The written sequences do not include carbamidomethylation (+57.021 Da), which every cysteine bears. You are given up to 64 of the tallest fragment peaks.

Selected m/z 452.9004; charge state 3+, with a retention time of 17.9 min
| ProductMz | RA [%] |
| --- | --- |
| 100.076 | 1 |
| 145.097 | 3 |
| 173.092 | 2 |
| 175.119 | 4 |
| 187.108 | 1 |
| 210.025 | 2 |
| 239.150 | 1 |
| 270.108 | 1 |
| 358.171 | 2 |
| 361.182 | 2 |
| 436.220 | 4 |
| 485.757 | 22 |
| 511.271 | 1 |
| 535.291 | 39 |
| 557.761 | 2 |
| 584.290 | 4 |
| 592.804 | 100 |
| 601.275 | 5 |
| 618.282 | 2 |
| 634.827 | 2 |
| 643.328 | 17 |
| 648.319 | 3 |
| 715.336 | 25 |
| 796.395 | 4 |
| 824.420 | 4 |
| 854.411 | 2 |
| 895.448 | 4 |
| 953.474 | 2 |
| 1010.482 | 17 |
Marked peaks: 145.10 = a2, 173.09 = b2, 175.12 = y1, 270.11 = b3-H2O, 358.17 = y7^2, 361.18 = y3, 436.22 = y8^2, 485.76 = y9^2, 535.29 = y10^2, 584.29 = y11-NH3^2, 592.80 = y11^2, 618.28 = y6, 643.33 = y12^2, 715.34 = y7, 854.41 = y8-NH3, 953.47 = y9-NH3
Match: ATDVVRPGAEADR, probability 0.99
Formula: C55H93N19O21; Share of listed intensity explained: 83%; Bond coverage: 9 of 12; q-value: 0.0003; From protein: Extracellular nuclease (CMN_00751, A0AAI9EJP9); Location: 212-224; Organism: Clavibacter nebraskensis

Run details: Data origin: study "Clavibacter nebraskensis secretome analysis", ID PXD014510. Taxonomy: Clavibacter nebraskensis NCPPB 2581. Proteins were subjected to digestion with trypsin. MS instrument: Q Exactive.